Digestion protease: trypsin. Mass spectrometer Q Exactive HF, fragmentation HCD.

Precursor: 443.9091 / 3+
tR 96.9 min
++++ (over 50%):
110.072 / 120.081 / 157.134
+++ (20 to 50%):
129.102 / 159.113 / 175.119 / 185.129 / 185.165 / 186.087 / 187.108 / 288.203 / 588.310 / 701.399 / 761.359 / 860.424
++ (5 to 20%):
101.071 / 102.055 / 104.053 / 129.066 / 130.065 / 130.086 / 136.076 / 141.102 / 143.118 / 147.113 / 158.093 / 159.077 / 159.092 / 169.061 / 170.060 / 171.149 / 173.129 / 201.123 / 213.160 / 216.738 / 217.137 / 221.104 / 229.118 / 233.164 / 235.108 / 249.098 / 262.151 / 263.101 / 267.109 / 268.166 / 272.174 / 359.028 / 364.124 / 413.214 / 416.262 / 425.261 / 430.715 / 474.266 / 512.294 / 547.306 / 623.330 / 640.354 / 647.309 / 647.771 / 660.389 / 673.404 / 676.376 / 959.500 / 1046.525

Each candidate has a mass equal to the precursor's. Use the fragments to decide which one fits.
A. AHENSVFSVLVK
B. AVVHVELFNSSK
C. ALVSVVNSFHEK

The peptide is ALVSVVNSFHEK (C). Looking at matched b and y ions, we get 1 for A, 1 for B and 9 for C.

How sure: 0.99
Peak identities:
- Imm-E, 102.055
- Imm-H, 110.072
- Imm-F, 120.081
- y1-H2O, 129.102
- y1-NH3, 130.086
- y1, 147.113
- a2, 157.134
- b2, 185.129
- y3, 413.214
- y7 2+, 430.715
- y5, 647.309
- y6, 761.359
- y7, 860.424
- y8, 959.500
- y9, 1046.525